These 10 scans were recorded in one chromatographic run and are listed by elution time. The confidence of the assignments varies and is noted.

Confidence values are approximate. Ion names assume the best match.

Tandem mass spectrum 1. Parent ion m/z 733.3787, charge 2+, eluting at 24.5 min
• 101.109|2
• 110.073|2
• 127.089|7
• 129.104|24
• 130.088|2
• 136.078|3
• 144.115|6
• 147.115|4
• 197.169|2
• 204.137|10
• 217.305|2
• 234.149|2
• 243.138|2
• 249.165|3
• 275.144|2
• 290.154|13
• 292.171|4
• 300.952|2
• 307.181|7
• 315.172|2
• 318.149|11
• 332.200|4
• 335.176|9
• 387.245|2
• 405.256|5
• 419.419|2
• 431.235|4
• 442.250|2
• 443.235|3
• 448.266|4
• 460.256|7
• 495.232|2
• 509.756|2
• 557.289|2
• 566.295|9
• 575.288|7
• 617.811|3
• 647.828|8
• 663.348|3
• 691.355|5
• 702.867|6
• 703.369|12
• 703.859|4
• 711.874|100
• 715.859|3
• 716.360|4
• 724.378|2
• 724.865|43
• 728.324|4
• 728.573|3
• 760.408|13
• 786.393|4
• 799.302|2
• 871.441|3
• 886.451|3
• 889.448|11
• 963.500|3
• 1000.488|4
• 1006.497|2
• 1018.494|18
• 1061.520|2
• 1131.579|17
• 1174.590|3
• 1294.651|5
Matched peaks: y1 +K = 147.12, y2 +G = 204.14, y3 +Q = 332.20, y4 +Q = 460.26, y5 +D = 575.29, y7 +GK = 760.41, y8 +E = 889.45, y9 +E = 1018.49, y9²⁺ = 509.76, y10 +I = 1131.58, y10²⁺ = 566.30, y11 +Y = 1294.65, y11²⁺ = 647.83, b2 +[+43.0058]-KY = 335.18, b3 +I = 448.27, b8 = 1006.50, y1-H2O = 129.10, y1-NH3 = 130.09, y3-NH3 = 315.17, y4-H2O = 442.25, y4-NH3 = 443.24, y8-H2O = 871.44, y9-H2O = 1000.49, y10-H2O²⁺ = 557.29, b2-NH3 = 318.15, b3-NH3 = 431.24, b8-NH3²⁺ = 495.23, a1 = 144.12, a2 = 307.18, prec-H2O²⁺ = 724.38, prec-NH3²⁺ = 724.87, internal-IE = 243.14, imm K = 101.11, imm Y = 136.08
Proposed peptides:
1) [+43.0058]-KYIEEGKDQQGK (confidence 90%)
Elemental formula: C62H100N18O23; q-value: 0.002; Organism: Carnobacterium divergens

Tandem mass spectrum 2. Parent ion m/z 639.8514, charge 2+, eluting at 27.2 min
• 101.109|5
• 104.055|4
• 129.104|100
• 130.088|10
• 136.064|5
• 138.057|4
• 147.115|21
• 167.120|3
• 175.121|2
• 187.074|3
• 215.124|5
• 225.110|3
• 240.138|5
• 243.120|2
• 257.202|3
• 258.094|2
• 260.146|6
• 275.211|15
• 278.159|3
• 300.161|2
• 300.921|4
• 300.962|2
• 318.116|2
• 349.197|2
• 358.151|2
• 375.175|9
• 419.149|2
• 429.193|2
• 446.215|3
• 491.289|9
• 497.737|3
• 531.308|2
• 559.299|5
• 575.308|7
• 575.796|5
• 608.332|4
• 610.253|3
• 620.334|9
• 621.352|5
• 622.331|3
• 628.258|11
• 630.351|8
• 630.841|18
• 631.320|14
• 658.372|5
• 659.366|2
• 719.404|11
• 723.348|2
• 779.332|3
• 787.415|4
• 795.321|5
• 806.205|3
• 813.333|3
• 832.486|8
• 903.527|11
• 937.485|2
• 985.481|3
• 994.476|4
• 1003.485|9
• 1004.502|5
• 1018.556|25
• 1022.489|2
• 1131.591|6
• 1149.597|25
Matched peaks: y1 +K = 147.12, y2 +K = 275.21, y4 +SE = 491.29, y5 +E = 620.33, y6 +V = 719.40, y7 +L = 832.49, y8 +A = 903.53, y9 +D = 1018.56, y10 +M = 1149.60, y10²⁺ = 575.31, b2 +KM = 260.15, b3 +D = 375.18, b4 +A = 446.22, b5 +L = 559.30, b6 +V = 658.37, b7 +E = 787.42, b9 +SE = 1003.49, b10 +K = 1131.59, y1-H2O = 129.10, y1-NH3 = 130.09, y2-H2O = 257.20, b2-NH3 = 243.12, b3-NH3 = 358.15, b9-H2O = 985.48, a1 = 101.11, prec-H2O²⁺ = 630.35, prec-NH3²⁺ = 630.84, internal-DA = 187.07, internal-DAL = 300.16, internal-MDA = 318.12, imm M = 104.06
Proposed peptides:
1) KMDALVESEKK at M+1 (confidence 99%)
Elemental formula: C54H96N14O19S; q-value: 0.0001; Organism: Carnobacterium divergens

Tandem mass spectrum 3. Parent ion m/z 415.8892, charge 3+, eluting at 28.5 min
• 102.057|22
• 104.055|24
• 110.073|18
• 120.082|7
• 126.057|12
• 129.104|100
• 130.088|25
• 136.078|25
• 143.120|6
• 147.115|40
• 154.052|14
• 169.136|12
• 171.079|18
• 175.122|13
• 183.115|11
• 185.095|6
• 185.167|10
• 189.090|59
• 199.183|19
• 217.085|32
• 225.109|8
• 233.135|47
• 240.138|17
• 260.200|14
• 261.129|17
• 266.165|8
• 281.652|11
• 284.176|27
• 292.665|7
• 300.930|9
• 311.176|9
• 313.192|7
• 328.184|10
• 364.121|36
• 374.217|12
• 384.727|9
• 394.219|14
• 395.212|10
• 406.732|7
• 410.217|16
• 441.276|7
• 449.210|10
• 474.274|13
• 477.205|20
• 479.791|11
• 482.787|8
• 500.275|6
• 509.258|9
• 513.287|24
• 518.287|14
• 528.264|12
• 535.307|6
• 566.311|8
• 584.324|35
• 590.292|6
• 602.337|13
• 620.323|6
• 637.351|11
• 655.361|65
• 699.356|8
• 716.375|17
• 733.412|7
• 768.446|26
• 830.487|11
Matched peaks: y1 +K = 147.12, y2 +H = 284.18, y4 +TQ = 513.29, y5 +A = 584.32, y5²⁺ = 292.67, y6 +A = 655.36, y6²⁺ = 328.18, y7 +I = 768.45, y7²⁺ = 384.73, b2 +SE = 217.09, b3 +M[+15.9949] = 364.12, b4 +I = 477.21, b5 +I = 590.29, y1-H2O = 129.10, y1-NH3 = 130.09, y2-H2O = 266.17, y3-NH3 = 395.21, y5-H2O = 566.31, y6-H2O = 637.35, a2 = 189.09, a4 = 449.21, prec-CH4SO³⁺ = 394.22, internal-M[+15.9949]I-CO = 233.14, internal-M[+15.9949]I = 261.13, internal-M[+15.9949]II = 374.22, imm E = 102.06, imm M = 104.06, imm H = 110.07
Proposed peptides:
1) SEM[+15.9949]IIAATQHK at M+1 (confidence 99%)
Elemental formula: C52H89N15O18S; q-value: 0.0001; Organism: Carnobacterium divergens

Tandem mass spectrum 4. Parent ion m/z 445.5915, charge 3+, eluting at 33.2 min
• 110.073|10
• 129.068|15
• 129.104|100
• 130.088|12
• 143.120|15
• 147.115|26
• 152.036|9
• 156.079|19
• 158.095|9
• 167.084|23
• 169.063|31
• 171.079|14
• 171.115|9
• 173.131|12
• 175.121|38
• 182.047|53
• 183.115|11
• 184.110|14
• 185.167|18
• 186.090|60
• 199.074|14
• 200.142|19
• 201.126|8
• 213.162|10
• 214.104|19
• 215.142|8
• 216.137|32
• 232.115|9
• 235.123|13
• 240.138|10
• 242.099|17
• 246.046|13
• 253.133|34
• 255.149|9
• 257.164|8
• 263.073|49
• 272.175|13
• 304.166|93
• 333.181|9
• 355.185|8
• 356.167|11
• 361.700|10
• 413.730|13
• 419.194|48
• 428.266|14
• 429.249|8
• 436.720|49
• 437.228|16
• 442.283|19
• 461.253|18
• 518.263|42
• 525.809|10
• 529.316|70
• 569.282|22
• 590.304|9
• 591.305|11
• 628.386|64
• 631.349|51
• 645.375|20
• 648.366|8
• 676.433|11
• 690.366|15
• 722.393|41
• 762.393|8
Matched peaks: y1 +H = 156.08, y2 +P = 253.13, y7 = 722.39, y7²⁺ = 361.70, y10²⁺ +LSK = 525.81, b2 +GQ = 186.09, y2-H2O = 235.12, y6-H2O²⁺ = 304.17, b2-NH3 = 169.06, a2 = 158.10, a3 = 257.16, imm H = 110.07
Proposed peptides:
1) GQVLSKPGTITPH (confidence 75%)
2) another sequence or form (confidence 25%)

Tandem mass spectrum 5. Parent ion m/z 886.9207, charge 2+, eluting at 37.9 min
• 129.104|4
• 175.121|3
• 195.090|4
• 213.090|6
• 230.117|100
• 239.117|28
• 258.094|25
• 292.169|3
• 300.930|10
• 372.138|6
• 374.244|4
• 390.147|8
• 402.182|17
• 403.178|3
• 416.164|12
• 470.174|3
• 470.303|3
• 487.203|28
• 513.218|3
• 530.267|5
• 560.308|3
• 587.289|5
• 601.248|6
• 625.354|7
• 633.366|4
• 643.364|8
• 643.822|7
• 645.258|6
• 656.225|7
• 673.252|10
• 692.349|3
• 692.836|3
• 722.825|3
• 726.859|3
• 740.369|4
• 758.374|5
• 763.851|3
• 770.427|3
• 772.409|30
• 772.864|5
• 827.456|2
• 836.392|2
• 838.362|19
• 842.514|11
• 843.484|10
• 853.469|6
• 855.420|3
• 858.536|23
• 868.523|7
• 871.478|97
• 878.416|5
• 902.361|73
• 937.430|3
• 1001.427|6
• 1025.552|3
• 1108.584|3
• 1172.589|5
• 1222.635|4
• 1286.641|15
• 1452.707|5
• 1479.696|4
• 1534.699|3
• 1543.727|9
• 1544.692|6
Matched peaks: y2 +PN = 230.12, y3 +C[+57.0215] = 390.15, y4 +P = 487.20, y5 +N = 601.25, y8 +PGM[+15.9949] = 902.36, y9 +V = 1001.43, y14²⁺ = 836.39, b2 +TH = 239.12, b3 +Y = 402.18, b5 +KL = 643.36, b6 +E = 772.41, b7 +V = 871.48, b9 +PG = 1025.55, b10 +M[+15.9949] = 1172.59, b11 +N = 1286.64, b11²⁺ = 643.82, b12²⁺ +P = 692.35, b13 +C[+57.0215] = 1543.73, y2-NH3 = 213.09, y3-H2O = 372.14, y4-NH3 = 470.17, y8-CH4SO = 838.36, y9-CH4SO = 937.43, b5-H2O = 625.35, b7-H2O = 853.47, b11-CH4SO = 1222.64, b13-NH3²⁺ = 763.85, a7 = 843.48, prec-NH3²⁺ = 878.42, internal-PC[+57.0215] = 258.09, internal-YK = 292.17, internal-PGM[+15.9949]N = 416.16, internal-KLEV = 470.30, internal-PGM[+15.9949]NP = 513.22, internal-PGM[+15.9949]NPC[+57.0215] = 673.25
Proposed peptides:
1) THYKLEVPGM[+15.9949]NPC[+57.0215]PN (confidence 95%)
Elemental formula: C76H117N21O24S2; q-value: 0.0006

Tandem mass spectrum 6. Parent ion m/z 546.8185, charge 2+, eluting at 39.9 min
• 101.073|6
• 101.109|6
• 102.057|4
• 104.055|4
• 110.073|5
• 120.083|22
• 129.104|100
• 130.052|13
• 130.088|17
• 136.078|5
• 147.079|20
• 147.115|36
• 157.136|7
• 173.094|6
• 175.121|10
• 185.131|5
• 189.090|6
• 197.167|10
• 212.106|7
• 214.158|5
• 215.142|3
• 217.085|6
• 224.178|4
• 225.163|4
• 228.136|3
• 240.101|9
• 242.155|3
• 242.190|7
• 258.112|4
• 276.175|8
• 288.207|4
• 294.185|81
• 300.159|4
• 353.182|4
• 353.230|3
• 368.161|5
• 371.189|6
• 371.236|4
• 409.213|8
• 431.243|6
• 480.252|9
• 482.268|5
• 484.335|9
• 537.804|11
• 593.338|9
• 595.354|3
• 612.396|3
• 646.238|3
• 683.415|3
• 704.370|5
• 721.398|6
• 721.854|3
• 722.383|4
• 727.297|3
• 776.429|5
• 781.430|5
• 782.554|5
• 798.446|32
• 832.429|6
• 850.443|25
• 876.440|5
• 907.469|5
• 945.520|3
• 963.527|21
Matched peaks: y1 +K = 147.12, y2 +F = 294.19, y3 +D = 409.21, y4 +A = 480.25, y5 +L = 593.34, y6 +Q = 721.40, y7 +E = 850.44, y8 +L = 963.53, y8²⁺ = 482.27, b2 +KL = 242.19, b3 +E = 371.24, b6 +QLA = 683.42, b7 +D = 798.45, b8 +F = 945.52, y1-H2O = 129.10, y1-NH3 = 130.09, y2-H2O = 276.18, y6-NH3 = 704.37, y7-H2O = 832.43, b2-H2O = 224.18, b2-NH3 = 225.16, b5-NH3 = 595.35, a1 = 101.11, prec-NH3²⁺ = 537.80, internal-LA-CO = 157.14, internal-LA = 185.13, internal-QL-CO = 214.16, internal-EQ-H2O = 240.10, internal-QL = 242.16, internal-EQ = 258.11, internal-LAD = 300.16, imm Q = 101.07, imm E = 102.06, imm F = 120.08
Proposed peptides:
1) KLEQLADFK at M+1 (confidence 99%)
Elemental formula: C50H82N12O15; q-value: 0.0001; Organism: Carnobacterium divergens

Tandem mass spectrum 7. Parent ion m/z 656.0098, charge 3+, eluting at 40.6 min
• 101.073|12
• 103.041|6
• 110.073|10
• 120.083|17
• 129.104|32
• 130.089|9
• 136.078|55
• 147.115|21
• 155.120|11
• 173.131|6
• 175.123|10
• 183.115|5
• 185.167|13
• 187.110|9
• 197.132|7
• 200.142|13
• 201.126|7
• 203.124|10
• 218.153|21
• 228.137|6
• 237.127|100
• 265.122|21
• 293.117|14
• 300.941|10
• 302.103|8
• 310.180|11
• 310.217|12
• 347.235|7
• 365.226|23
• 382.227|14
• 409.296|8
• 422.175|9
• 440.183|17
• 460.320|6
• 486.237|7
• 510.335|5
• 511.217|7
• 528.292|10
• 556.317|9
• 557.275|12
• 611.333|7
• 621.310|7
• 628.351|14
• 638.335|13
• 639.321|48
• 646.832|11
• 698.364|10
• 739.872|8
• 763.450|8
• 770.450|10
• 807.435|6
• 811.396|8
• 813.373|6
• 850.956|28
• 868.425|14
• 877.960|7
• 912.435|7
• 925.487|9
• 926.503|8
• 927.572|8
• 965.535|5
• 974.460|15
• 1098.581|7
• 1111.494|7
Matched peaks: y1 +K = 147.12, y2 +Y = 310.18, y9 = 1098.58, y14²⁺ = 807.44, y15²⁺ +S = 850.96, b2 +TY = 265.12, y1-H2O = 129.10, y1-NH3 = 130.09, y5-NH3 = 628.35, a2 = 237.13, imm Q = 101.07, imm H = 110.07, imm Y = 136.08
Proposed peptides:
1) TYSGTILMHQTSVHVYK at M+1 (confidence 75%)
2) another sequence or form (confidence 25%)

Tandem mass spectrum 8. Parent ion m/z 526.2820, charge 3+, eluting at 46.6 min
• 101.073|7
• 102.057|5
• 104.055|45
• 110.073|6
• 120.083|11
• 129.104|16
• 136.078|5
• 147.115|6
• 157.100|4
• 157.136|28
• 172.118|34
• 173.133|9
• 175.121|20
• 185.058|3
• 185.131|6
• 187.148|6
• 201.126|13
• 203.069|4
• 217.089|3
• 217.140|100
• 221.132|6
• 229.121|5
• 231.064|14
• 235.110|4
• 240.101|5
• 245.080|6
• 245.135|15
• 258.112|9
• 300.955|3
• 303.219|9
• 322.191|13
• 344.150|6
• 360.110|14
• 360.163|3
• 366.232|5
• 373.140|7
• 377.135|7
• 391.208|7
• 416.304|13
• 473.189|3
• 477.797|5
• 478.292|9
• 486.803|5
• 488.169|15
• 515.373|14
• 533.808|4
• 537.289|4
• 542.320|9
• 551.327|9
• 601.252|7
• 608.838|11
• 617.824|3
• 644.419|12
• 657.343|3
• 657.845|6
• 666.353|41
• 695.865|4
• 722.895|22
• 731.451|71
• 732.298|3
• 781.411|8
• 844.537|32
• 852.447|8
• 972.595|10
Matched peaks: y1 +R = 175.12, y2 +K = 303.22, y3 +I = 416.30, y4 +V = 515.37, y5 +E = 644.42, y6 +S = 731.45, y6²⁺ = 366.23, y7 +I = 844.54, y8 +Q = 972.60, y8²⁺ = 486.80, y9²⁺ +E = 551.33, y10²⁺ +D = 608.84, y11²⁺ +D = 666.35, y12²⁺ +L = 722.90, b2 +ML = 245.14, b3 +D = 360.16, b6 +DEQ = 732.30, y8-H2O²⁺ = 477.80, y8-NH3²⁺ = 478.29, y9-H2O²⁺ = 542.32, y11-H2O²⁺ = 657.34, y11-NH3²⁺ = 657.85, a2 = 217.14, internal-IS-CO = 173.13, internal-IS = 201.13, internal-DD-CO = 203.07, internal-LD = 229.12, internal-DD = 231.06, internal-EQ-H2O = 240.10, internal-DE = 245.08, internal-EQ = 258.11, internal-LDD = 344.15, internal-DDE = 360.11, internal-DEQ = 373.14, internal-DDEQ = 488.17, imm Q = 101.07, imm E = 102.06, imm M = 104.06
Proposed peptides:
1) MLDDEQISEVIKR at M+1 (confidence 99%)
Elemental formula: C66H114N18O24S; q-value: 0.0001

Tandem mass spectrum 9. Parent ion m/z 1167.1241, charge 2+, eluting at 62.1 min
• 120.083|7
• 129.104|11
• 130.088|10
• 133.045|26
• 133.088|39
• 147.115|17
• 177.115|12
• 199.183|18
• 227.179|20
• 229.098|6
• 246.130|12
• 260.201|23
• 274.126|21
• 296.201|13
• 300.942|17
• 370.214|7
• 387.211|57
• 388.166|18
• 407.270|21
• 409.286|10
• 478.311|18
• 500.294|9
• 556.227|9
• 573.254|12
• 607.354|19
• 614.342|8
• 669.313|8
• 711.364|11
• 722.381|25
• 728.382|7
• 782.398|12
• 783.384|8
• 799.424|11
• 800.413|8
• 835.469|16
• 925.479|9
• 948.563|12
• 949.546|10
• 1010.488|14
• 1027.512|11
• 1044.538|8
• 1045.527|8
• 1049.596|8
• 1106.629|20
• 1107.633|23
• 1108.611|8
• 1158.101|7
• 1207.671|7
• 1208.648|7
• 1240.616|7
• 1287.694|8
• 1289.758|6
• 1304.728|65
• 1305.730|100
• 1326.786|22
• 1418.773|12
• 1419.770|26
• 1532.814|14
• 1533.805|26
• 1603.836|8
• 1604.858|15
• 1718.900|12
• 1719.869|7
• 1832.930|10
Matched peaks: y1 +K = 147.12, y2 +L = 260.20, y3 +F = 407.27, y4 +A = 478.31, y5 +E = 607.35, y6 +D = 722.38, y7 +L = 835.47, y8 +L = 948.56, y9 +T = 1049.60, y10 +G = 1106.63, y11 +T = 1207.67, y12 +P = 1304.73, y13 +N = 1418.77, y14 +N = 1532.81, b2 +LI = 227.18, b3 +C[+57.0215] = 387.21, b4 +L = 500.29, b5 +N = 614.34, b6 +N = 728.38, b7 +A = 799.42, b9 +NN = 1027.51, y1-H2O = 129.10, y1-NH3 = 130.09, y12-NH3 = 1287.69, b6-NH3 = 711.36, b7-NH3 = 782.40, b9-NH3 = 1010.49, a2 = 199.18, internal-NN = 229.10, internal-IC[+57.0215]-CO = 246.13, internal-IC[+57.0215] = 274.13, imm F = 120.08, imm C(cam) = 133.05, y10+i = 1107.63, y12+i = 1305.73, y13+i = 1419.77, y14+i = 1533.81
Proposed peptides:
1) LIC[+57.0215]LNNANNPTGTLLDEAFLK at M+2 (confidence 98%)
Elemental formula: C102H167N27O33S; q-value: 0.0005; Organism: Carnobacterium divergens

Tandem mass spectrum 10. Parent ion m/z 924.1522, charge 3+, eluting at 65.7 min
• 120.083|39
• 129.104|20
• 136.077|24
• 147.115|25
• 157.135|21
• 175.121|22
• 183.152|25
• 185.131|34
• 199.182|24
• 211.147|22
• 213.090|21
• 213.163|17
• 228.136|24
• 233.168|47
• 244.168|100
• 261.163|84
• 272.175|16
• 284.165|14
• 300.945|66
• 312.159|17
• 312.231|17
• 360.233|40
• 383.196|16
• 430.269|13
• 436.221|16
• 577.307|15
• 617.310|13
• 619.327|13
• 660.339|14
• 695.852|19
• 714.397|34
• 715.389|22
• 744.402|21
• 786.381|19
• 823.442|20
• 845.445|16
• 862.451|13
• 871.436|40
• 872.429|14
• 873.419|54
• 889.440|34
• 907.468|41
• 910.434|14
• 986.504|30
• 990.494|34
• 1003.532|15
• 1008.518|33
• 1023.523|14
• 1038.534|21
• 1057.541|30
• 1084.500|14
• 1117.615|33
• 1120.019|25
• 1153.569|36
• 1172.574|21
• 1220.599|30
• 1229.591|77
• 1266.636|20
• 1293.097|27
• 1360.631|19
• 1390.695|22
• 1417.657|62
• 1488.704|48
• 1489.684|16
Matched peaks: y1 +K = 147.12, y2 +P = 244.17, y4 +SV = 430.27, y5 +M[+15.9949] = 577.31, y7 +FV = 823.44, y9 +SQ = 1038.53, y10 +D = 1153.57, y11 +I = 1266.64, b8 = 907.47, b9 +T = 1008.52, b11 +PD = 1220.60, b13 +VA = 1390.70, y1-H2O = 129.10, b8-H2O = 889.44, b9-H2O = 990.49, internal-SVP = 284.17, internal-PDV = 312.16, internal-PDVA = 383.20, imm F = 120.08, imm Y = 136.08
Proposed peptides:
1) YPLADYALTPDVAIIDSQFVM[+15.9949]SVPK at M+1 (confidence 99%)
Elemental formula: C128H197N27O39S; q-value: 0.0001

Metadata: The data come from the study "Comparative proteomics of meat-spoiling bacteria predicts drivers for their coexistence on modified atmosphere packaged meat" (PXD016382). Conditions of this sample: material: bacterial cells; medium: meat simulation medium; time: exponential growth phase. Proteolysis: trypsin. Acquisition details: instrument Q Exactive HF-X, fragmentation HCD.